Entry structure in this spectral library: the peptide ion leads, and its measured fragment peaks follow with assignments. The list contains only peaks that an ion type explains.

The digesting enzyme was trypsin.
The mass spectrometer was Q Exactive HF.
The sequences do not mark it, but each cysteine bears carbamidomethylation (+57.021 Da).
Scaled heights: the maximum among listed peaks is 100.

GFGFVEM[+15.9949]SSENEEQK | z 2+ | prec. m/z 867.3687
MZ:1325.558 I:42 label:y11
MZ:1226.483 I:61 label:y10
MZ:1208.473 I:19 label:y10-H2O
MZ:1162.485 I:51 label:y10-CH4SO
MZ:1097.437 I:23 label:y9
MZ:1033.443 I:29 label:y9-CH4SO
MZ:950.410 I:51 label:y8
MZ:533.256 I:19 label:y4
MZ:409.186 I:30 label:b4
MZ:404.214 I:29 label:y3
MZ:386.200 I:39 label:y3-H2O
MZ:381.190 I:88 label:a4
MZ:304.164 I:11 label:internal-GFV
MZ:275.170 I:28 label:y2
MZ:262.117 I:100 label:b3
MZ:258.144 I:27 label:y2-NH3
MZ:257.159 I:16 label:y2-H2O
MZ:229.116 I:7 label:internal-VE
MZ:205.096 I:81 label:b2
MZ:201.122 I:4 label:internal-VE-CO
MZ:177.102 I:83 label:a2
Estimated confidence: very high